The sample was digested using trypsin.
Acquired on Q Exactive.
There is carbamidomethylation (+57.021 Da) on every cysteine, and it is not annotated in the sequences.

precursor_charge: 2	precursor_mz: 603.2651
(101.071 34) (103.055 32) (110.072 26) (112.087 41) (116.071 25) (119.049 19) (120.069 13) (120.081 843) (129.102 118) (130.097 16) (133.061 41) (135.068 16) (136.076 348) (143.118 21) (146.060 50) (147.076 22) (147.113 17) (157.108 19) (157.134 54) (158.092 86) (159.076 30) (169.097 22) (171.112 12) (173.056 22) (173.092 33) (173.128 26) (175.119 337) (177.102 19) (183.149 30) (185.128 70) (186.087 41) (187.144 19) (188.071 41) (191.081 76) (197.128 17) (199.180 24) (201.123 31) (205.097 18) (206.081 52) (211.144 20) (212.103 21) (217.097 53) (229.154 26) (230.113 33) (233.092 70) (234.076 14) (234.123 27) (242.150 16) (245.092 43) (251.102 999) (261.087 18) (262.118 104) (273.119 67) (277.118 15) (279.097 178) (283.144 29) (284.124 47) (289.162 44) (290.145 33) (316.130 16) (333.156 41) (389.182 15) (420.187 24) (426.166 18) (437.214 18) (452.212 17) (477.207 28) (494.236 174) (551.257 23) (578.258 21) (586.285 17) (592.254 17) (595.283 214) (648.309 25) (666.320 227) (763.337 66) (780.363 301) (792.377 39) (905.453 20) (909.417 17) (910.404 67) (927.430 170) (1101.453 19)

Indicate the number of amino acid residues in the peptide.
The peptide is 10 residues long.

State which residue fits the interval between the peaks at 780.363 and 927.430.
The gap is 147.067, which matches phenylalanine (F), residue mass 147.068.

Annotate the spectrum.
251.102 is a2, 120.081 is imm(F), 136.076 is imm(Y), 175.119 is y1, 780.363 is y7, 666.320 is y6, 595.283 is y5, 279.097 is b2, 494.236 is y4, 927.430 is y8, 262.118 is internal FN, 158.092 is y1-NH3, 273.119 is y2-NH3, 910.404 is y8-NH3, 763.337 is y7-NH3, 186.087 is internal NA, 112.087 is imm(R-NH3), 333.156 is internal FNA, 290.145 is y2, 230.113 is internal ATG, 173.092 is internal AT, 159.076 is internal TG, 477.207 is y4-NH3, 234.123 is internal FN-CO, 648.309 is y6-H2O, 420.187 is y3-NH3, 212.103 is internal ATG-H2O, 578.258 is y5-NH3, 157.108 is y1-H2O, 177.102 is internal GF-CO, 205.097 is internal GF, 437.214 is y3, 261.087 is b2-H2O, 426.166 is b3, 909.417 is y8-H2O

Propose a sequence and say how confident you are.
DYFNATGFDR
Conf.: 99%

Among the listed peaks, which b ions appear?
b2 and b3.

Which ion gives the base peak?
m/z 251.102 is identified as a2, representing the first 2 residues (DY), charge 1+, minus CO.